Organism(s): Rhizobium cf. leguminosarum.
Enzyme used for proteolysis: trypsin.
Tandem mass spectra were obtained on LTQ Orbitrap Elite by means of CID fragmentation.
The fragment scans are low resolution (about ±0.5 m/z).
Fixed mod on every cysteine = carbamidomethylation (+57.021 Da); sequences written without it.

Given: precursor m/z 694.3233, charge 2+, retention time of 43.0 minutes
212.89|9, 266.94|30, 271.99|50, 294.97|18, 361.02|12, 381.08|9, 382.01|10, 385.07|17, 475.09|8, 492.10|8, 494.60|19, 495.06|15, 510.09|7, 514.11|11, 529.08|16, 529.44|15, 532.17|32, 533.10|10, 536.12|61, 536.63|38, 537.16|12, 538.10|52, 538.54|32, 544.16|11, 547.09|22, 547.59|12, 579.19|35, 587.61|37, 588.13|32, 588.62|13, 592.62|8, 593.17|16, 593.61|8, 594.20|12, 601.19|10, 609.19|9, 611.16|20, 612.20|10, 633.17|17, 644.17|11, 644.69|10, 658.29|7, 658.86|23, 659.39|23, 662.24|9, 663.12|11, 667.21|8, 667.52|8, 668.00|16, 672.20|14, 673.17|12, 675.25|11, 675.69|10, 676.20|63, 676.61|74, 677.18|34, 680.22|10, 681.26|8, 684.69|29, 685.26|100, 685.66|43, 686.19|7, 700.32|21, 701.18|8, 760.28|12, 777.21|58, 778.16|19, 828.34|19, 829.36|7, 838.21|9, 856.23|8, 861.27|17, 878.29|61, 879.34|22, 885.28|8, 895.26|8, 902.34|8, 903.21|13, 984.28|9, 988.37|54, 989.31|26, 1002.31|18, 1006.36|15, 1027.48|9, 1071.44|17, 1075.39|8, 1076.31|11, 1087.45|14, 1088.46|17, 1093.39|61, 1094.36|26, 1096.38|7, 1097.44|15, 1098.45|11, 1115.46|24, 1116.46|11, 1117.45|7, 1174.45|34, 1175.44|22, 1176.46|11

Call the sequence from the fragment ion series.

The precursor, m/z 694.3233 with charge state 2+, has neutral mass 1386.632 Da.

y series (read from the C-terminus; start 19.018, water plus a proton):
y2 361.02: +342.00 = perhaps R + W (order unknown)
y3 475.09: +114.07 = N
y4 532.17: +57.08 = G
y5 633.17: +101.00 = T
y7 777.21: +144.04 = perhaps G + S (order unknown)
y8 878.29: +101.08 = T
y9 1006.36: +128.07 = K/Q
y10 1093.39: +87.03 = S
Taking the last y ion from MH+ leaves 294.25 = perhaps F + F, or F + M(+15.99), or M + Y, or M(+15.99) + M(+15.99) (order unknown)

Take a proton (1.007) as the start and read the b series from the N-terminus:
b2 294.97: +293.96 = perhaps F + F, or F + M(+15.99), or M + Y, or M(+15.99) + M(+15.99) (order unknown)
b3 382.01: +87.04 = S
b4 510.09: +128.08 = K/Q
b5 611.16: +101.07 = T
b(n) 856.23: +245.07 = perhaps M + N (order unknown)
b(n) 1027.48: +171.25 = perhaps G + N (order unknown)
MH+ less water exceeds the last b ion by 342.15, corresponding to perhaps R + W (order unknown)

From these steps alone: [293.96 Da]S(K/Q)T[144.04 Da]TGN[342.00 Da].

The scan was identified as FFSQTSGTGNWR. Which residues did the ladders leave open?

293.96: FF, 294.137 by calculation
144.04: SG, 144.053 by calculation
342.00: WR, 342.180 by calculation
Whole peptide: calculated 1386.632 Da, measured 1386.632.

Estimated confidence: secure
Peak annotations:
a2	266.94
b2	294.97
y2	361.02
b3	382.01
y3	475.09
b4-H2O	492.10
b4	510.09
y4-H2O	514.11
y4	532.17
y4 M+1	533.10
b5-H2O	593.17
b5	611.16
b5 M+1	612.20
y5	633.17
b6-H2O	680.22
p-H2O++	685.26
y7-NH3	760.28
y7	777.21
y7 M+1	778.16
b8-H2O	838.21
b8	856.23
y8	878.29
y8 M+1	879.34
a9	885.28
b9-H2O	895.26
y9	1006.36
b10	1027.48
y10	1093.39
y10 M+1	1094.36